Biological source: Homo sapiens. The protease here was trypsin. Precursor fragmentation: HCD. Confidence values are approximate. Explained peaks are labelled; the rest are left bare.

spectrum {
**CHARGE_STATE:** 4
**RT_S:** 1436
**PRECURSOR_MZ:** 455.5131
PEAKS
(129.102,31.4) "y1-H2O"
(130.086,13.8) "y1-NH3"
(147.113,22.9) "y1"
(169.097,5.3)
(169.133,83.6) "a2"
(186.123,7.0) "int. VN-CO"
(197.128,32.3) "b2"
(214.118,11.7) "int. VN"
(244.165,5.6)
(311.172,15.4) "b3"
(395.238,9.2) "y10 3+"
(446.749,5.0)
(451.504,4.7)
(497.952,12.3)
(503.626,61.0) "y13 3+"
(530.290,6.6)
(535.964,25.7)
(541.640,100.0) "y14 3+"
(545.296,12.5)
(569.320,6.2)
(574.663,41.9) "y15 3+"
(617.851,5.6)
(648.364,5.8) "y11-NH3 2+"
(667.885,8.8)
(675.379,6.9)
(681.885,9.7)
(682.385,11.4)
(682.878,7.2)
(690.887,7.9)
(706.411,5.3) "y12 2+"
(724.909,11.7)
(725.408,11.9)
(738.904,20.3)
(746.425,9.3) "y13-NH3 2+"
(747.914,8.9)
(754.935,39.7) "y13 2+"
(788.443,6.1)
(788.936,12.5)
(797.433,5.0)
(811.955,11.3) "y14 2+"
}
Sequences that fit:
#1 PVNPVEQRQRIIGGQK | 90%
Molecular formula: C78H135N27O23; Mass error: +0.5 ppm; Share of listed intensity explained: 70%; Bonds covered: 6 of 15; Source protein: Complement C1r subcomponent (C1R, P00736); Residues: 454-469; Organism: Homo sapiens; Precursor neutral mass: 1818.023 Da; Order not fixed by the main ion series: V5-E6, Q7-Q15